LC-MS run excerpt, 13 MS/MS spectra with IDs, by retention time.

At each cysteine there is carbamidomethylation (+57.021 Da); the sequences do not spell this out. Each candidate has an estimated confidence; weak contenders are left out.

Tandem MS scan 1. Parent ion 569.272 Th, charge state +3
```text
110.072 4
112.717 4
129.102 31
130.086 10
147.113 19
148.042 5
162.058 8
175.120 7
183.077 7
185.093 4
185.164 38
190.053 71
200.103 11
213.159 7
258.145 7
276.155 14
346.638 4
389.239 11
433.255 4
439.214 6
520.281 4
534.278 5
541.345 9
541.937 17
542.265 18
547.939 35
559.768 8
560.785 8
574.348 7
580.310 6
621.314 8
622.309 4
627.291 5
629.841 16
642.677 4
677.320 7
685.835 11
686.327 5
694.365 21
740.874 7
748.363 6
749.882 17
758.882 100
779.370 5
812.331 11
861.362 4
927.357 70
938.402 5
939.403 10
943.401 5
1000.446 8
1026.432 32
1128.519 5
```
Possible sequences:
  (+42.01)-M(+15.99)EEVRGENEGKLEK (confident)
Formula: C69H116N20O28S
Calculated monoisotopic mass: 1704.7989 Da
Peak identities: y1-H2O 129.102, y1-NH3 130.086, y1 147.113, a1 162.058, b1 190.053, y2-H2O 258.145, y2 276.155, y3 389.239, parent-CH4SO^3 547.939, y10^2 580.310, y11^2 629.841, y12^2 694.365, y13-H2O^2 749.882, y13^2 758.882

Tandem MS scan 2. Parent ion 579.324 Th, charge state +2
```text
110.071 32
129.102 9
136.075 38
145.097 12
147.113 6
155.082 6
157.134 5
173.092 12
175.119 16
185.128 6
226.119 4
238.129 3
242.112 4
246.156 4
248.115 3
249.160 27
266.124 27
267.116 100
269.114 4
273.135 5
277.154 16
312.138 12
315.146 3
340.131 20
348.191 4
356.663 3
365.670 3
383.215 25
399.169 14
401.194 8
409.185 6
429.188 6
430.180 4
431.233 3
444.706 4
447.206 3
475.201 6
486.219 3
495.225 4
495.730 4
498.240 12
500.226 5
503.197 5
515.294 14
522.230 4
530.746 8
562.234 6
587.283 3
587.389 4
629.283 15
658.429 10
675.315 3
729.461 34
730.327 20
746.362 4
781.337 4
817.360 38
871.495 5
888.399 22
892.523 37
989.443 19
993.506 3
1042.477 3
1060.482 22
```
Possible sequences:
  AGHYAASVIIR (confident)
Formula: C52H84N16O14
Calculated monoisotopic mass: 1156.6353 Da
Peak identities: imm. H 110.071, imm. Y 136.075, y1 175.119, a3 238.129, b3-H2O 248.115, b3 266.124, a4 401.194, b4 429.188, b5 500.226, y9^2 515.294, y5 587.389, y6 658.429, y7 729.461, y8 892.523

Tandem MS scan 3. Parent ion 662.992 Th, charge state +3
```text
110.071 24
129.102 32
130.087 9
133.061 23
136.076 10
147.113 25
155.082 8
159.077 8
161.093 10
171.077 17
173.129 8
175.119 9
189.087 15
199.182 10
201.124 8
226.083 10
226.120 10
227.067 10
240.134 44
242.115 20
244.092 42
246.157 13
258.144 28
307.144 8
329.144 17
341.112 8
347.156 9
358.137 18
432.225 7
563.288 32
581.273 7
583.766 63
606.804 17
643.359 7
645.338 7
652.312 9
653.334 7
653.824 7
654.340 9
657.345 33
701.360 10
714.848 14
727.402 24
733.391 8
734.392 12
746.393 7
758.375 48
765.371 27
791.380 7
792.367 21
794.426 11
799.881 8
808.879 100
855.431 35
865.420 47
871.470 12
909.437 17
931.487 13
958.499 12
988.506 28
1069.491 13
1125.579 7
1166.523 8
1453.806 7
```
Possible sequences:
  GSLISTDSGNSLPDRNPEK (probable)
Formula: C81H135N25O33
Calculated monoisotopic mass: 1985.9654 Da
Peak identities: y1-H2O 129.102, y1-NH3 130.087, y1 147.113, b3-H2O 240.134, b3 258.144, y5 643.359, y13^2 714.848, y6 758.375, y14^2 765.371, y15-H2O^2 799.881, y15^2 808.879, y7 855.431, y16^2 865.420

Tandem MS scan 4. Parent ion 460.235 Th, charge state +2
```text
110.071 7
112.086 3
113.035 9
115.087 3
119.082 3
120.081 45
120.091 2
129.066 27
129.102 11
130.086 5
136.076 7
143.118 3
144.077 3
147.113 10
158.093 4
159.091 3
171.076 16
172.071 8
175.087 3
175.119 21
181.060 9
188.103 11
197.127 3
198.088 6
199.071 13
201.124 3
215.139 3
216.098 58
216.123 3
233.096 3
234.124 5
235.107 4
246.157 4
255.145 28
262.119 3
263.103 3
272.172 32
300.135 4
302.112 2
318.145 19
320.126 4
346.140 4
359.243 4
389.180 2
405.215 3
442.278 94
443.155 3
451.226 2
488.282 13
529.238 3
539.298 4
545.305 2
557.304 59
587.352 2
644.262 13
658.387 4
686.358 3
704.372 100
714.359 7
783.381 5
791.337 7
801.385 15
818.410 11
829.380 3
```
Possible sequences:
  TNFDGLPR (confident)
Formula: C40H62N12O13
Calculated monoisotopic mass: 918.4559 Da
Peak identities: imm. R-NH3 112.086, imm. F 120.081, y1-NH3 158.093, y1 175.119, a2 188.103, b2-H2O 198.088, b2-NH3 199.071, b2 216.098, internal NF-CO 234.124, internal FD-CO 235.107, y2-NH3 255.145, internal NF 262.119, internal FD 263.103, y2 272.172, internal FDG 320.126, b3-NH3 346.140, y4 442.278, parent-H2O^2 451.226, y5-H2O 539.298, y5 557.304, y6-H2O 686.358, y6 704.372, y7-NH3 801.385, y7 818.410
Probable second peptide in the scan: ERNEDFVEIAR, charge 3, m/z 459.90; its peaks: y2 246.157, y4 488.282, b4 529.238, y5 587.352, b5 644.262, b6 791.337

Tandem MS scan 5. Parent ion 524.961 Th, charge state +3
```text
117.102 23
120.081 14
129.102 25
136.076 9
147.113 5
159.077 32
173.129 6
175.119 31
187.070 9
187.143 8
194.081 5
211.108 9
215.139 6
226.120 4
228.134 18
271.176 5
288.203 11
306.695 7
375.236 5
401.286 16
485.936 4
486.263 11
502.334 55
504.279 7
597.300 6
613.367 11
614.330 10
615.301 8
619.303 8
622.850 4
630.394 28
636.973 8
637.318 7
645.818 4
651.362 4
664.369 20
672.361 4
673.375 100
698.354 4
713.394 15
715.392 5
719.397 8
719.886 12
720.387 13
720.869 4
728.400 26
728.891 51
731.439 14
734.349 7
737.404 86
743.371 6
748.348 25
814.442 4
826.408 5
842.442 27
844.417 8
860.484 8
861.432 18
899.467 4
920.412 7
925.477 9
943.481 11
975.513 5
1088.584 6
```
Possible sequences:
  VQTRLDETQTLLR (confident)
Formula: C66H117N21O23
Calculated monoisotopic mass: 1571.8631 Da
Peak identities: y1 175.119, internal TL-CO 187.143, b2-NH3 211.108, internal TL 215.139, b2 228.134, y2-NH3 271.176, y2 288.203, y5-H2O^2 306.695, y3 401.286, internal TRLD 486.263, y4 502.334, y5-NH3 613.367, y10^2 622.850, y5 630.394, y11-H2O^2 664.369, y11^2 673.375, b6 713.394, y12-H2O^2 728.400, y12-NH3^2 728.891, y6 731.439, y12^2 737.404, a7 814.442, b7 842.442, y7 860.484, b8-H2O 925.477, b8 943.481, y8 975.513, y9 1088.584

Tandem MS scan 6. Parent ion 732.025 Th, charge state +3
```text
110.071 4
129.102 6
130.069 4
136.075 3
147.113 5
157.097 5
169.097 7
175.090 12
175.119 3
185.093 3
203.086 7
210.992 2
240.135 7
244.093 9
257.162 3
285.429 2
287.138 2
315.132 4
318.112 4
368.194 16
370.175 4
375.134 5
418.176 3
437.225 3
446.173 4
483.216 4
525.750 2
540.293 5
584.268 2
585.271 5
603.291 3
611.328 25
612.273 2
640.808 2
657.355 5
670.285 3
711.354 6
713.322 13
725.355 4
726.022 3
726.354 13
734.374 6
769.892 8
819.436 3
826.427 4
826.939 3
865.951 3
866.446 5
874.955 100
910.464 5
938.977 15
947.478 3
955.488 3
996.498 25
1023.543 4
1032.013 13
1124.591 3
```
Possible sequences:
  MADGAPLAGVRGGLSDGEGPPGGR (probable)
Formula: C90H148N30O32S
Calculated monoisotopic mass: 2193.0597 Da
Peak identities: internal GV-CO 129.102, internal GV 157.097, internal AP 169.097, a2 175.090, y1 175.119, b2 203.086, internal ADG 244.093, internal ADGA 315.132, b3 318.112, b4 375.134, a5 418.176, b5 446.173, y6 540.293, y16-H2O^2 725.355, parent-H2O^3 726.022, y8 726.354, y16^2 734.374, y17^2 769.892, y18^2 826.427, y19-H2O^2 865.951, y19-NH3^2 866.446, y19^2 874.955, y20^2 910.464, y21^2 938.977, y22^2 996.498, y23^2 1032.013

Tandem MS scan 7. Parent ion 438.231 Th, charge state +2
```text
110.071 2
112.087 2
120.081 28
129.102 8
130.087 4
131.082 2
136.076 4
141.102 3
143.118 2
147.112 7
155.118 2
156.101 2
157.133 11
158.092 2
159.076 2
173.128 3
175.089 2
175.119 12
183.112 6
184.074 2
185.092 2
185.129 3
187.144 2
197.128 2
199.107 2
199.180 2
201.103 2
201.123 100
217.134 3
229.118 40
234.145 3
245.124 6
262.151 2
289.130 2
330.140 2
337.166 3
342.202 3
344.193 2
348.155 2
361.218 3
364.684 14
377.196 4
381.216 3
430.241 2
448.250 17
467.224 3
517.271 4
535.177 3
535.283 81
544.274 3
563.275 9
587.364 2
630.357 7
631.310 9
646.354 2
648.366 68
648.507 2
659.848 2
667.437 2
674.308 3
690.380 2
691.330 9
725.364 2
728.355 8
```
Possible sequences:
  ALQWAMR (probable)
Formula: C39H62N12O9S
Calculated monoisotopic mass: 874.4483 Da
Peak identities: imm. R-NH3 112.087, a2 157.133, y1-NH3 158.092, y1 175.119, b2 185.129, y2-NH3 289.130, y3 377.196, y4 563.275, y5-NH3 674.308, y5 691.330

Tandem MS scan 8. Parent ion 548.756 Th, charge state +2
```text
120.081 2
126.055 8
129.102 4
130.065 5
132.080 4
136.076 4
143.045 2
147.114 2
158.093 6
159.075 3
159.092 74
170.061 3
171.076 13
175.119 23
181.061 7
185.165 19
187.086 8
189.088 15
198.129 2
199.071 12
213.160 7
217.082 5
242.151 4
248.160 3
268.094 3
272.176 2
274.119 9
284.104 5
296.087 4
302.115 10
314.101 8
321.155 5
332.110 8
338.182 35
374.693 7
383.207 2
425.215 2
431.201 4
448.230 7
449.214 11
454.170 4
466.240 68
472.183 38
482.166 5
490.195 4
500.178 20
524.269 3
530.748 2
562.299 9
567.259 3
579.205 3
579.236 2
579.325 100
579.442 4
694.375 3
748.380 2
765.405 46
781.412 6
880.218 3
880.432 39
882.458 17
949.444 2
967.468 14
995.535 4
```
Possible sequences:
  ESDWLQYR (confident)
Formula: C49H69N13O16
Calculated monoisotopic mass: 1095.4985 Da
Peak identities: imm. Y 136.076, y1-NH3 158.093, imm. W 159.092, y1 175.119, a2 189.088, b2-H2O 199.071, b2 217.082, internal LQ 242.151, internal DW-CO 274.119, internal DW 302.115, b3-H2O 314.101, y2-NH3 321.155, b3 332.110, y2 338.182, y5-NH3^2 374.693, y5^2 383.207, y3-H2O 448.230, y3-NH3 449.214, y3 466.240, b4-H2O 500.178, y4-NH3 562.299, y4 579.325, y5-NH3 748.380, y5 765.405, y6 880.432, y7-H2O 949.444, y7 967.468
Probable second peptide in the scan: VLTSGIFETK, charge 2, m/z 547.81; its peaks: y1 147.114, b2 213.160, y2 248.160, y4 524.269, y6 694.375, y7 781.412, y8 882.458

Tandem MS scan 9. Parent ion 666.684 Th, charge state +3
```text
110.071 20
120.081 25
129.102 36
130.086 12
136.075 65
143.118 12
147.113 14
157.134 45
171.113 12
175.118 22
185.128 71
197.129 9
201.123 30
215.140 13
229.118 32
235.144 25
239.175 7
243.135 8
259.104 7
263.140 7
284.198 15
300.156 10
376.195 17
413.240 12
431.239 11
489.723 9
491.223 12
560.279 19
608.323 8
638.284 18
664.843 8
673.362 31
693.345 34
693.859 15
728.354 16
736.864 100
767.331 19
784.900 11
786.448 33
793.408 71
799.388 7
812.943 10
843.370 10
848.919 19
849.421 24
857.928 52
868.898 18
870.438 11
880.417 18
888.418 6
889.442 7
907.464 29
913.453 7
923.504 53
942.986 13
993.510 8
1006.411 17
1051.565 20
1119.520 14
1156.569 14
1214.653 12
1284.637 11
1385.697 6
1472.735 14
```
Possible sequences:
  LAVEISGNYQHLLEQQR (confident)
Formula: C87H140N26O28
Calculated monoisotopic mass: 1997.0330 Da
Peak identities: imm. H 110.071, imm. Y 136.075, internal AV-CO 143.118, a2 157.134, internal AV 171.113, y1 175.118, b2 185.128, internal IS 201.123, internal EI-CO 215.140, internal VE 229.118, internal EI 243.135, internal SGN 259.104, b3 284.198, internal AVE 300.156, b4 413.240, y3 431.239, y4 560.279, y10^2 664.843, y5 673.362, y11^2 693.345, y12-NH3^2 728.354, y12^2 736.864, y13-NH3^2 784.900, y6 786.448, y13^2 793.408, y14-H2O^2 848.919, y14-NH3^2 849.421, y14^2 857.928, y15^2 907.464, y7 923.504, y16^2 942.986, y8 1051.565, y11 1385.697, y12 1472.735
Probable second peptide in the scan: YVDEAHQYILEFDGGSR, charge 3, m/z 666.98; its peaks: b2 263.140, y4 376.195, y5 491.223, y7 767.331, b7 843.370, y8 880.417, y10 1156.569

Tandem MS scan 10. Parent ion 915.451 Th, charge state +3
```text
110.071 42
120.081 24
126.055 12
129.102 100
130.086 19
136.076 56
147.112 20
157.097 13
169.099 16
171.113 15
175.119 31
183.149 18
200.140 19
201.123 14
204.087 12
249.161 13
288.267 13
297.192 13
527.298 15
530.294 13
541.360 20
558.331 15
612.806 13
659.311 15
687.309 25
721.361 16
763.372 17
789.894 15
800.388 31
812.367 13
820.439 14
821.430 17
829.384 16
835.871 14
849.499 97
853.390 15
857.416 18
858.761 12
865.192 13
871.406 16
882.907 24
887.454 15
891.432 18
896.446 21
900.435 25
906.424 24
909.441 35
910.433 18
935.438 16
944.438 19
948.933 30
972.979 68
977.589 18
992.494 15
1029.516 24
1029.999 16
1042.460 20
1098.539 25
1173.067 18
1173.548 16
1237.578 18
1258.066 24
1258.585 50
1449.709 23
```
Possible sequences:
  VATYDHIGPNVCMGDHKPVFLAFR (probable)
Formula: C124H186N34O33S2
Calculated monoisotopic mass: 2743.3363 Da
Peak identities: imm. H 110.071, imm. F 120.081, imm. Y 136.076, b2 171.113, y1 175.119, a6 659.311, b6 687.309, b7 800.388, y7 849.499, b8 857.416, parent-H2O^3 909.441, y17^2 972.979, y8 977.589, y18^2 1029.516

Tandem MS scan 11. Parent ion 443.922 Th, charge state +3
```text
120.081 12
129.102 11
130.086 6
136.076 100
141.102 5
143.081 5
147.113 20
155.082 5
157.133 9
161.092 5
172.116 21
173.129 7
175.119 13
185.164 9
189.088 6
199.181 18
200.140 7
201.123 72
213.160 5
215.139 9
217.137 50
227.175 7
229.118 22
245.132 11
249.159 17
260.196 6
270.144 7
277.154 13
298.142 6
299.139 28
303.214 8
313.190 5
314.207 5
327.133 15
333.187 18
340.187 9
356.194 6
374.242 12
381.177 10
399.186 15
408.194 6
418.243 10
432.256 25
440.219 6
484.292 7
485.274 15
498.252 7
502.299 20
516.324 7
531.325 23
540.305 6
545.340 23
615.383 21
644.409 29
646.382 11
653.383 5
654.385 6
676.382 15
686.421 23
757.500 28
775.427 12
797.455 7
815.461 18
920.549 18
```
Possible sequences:
  LLSPGSVMLVSAR (probable)
Formula: C58H104N16O17S
Calculated monoisotopic mass: 1328.7486 Da
Peak identities: y1 175.119, a2 199.181, b2 227.175, b3 314.207, y3 333.187, y4 432.256, y5 545.340, b7 654.385, y6 676.382

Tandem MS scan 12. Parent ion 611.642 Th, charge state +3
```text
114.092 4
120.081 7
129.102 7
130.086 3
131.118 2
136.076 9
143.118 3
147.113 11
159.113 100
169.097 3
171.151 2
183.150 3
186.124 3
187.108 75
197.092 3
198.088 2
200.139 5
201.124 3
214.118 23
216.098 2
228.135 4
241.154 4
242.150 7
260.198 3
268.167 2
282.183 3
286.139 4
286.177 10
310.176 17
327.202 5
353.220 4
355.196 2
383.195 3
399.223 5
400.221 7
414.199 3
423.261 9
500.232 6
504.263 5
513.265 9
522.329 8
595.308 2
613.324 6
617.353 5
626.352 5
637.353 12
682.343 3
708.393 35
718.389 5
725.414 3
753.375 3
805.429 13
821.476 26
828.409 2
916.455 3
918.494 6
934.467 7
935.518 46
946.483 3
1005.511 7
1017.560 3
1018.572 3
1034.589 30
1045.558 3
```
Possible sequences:
  LQEELSQAESTIDELK (probable)
Formula: C77H129N19O32
Calculated monoisotopic mass: 1831.9051 Da
Peak identities: y1-H2O 129.102, y1-NH3 130.086, y1 147.113, b2 242.150, y2 260.198, b4 500.232, y4 504.263, b5-H2O 595.308, b5 613.324, y5 617.353, b6-H2O 682.343, y6 718.389, y7 805.429, b7 828.409, y8-H2O 916.455, y8 934.467, y9 1005.511

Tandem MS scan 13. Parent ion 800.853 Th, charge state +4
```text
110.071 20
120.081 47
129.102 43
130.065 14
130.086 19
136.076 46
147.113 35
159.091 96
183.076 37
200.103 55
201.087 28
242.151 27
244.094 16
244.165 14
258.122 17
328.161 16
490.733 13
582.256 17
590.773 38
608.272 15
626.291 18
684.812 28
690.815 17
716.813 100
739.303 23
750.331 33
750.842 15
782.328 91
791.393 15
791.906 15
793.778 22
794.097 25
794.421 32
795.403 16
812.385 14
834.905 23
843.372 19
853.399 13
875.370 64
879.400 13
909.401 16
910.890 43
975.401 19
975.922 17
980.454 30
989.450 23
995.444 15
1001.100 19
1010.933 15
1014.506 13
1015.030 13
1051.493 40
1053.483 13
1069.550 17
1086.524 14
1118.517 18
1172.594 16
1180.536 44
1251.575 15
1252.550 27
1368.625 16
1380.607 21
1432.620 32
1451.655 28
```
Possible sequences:
  AQQFYRDAAEAEAWMGEQELHMM(+15.99)GQEK (probable)
  AQQFYRDAAEAEAWMGEQELHM(+15.99)MGQEK (unlikely)
The peaks do not settle the modification site.
Formula: C136H202N38O46S3
Calculated monoisotopic mass: 3199.3798 Da
Peak identities, assuming the first: imm. H 110.071, imm. F 120.081, y1-H2O 129.102, y1-NH3 130.086, imm. Y 136.076, y1 147.113, imm. W 159.091, b2-NH3 183.076, b2 200.103, internal AE 201.087, internal AW 258.122, b3 328.161, b8^2 490.733, b10-NH3^2 582.256, b10^2 590.773, y5 608.272, b11^2 626.291, y12-CH4SO^2 684.812, b12^2 690.815, y12^2 716.813, y6 739.303, y13-CH4SO^2 750.331, y13^2 782.328, y14-CH4SO^2 843.372, y14^2 875.370, y23^3 909.401, y15^2 910.890, y16^2 975.401, b8 980.454, y8 989.450, y25^3 1001.100, y17^2 1010.933, b9 1051.493, b10 1180.536, b11 1251.575, y12-CH4SO 1368.625, b12 1380.607, y12 1432.620, b13 1451.655

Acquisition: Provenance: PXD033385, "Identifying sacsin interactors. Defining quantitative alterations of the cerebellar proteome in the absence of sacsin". Organisms in this study: Homo sapiens and Mus musculus. Mouse cerebellum lysed in 8 M urea, in-solution trypsin digestion, label-free nLC-ESI-MS/MS on Orbitrap Exploris 480; sacsin immunoprecipitation eluates from differentiated SH-SY5Y cells analysed on Q Exactive HF. Enzyme used for proteolysis: trypsin. Fragmentation used: HCD.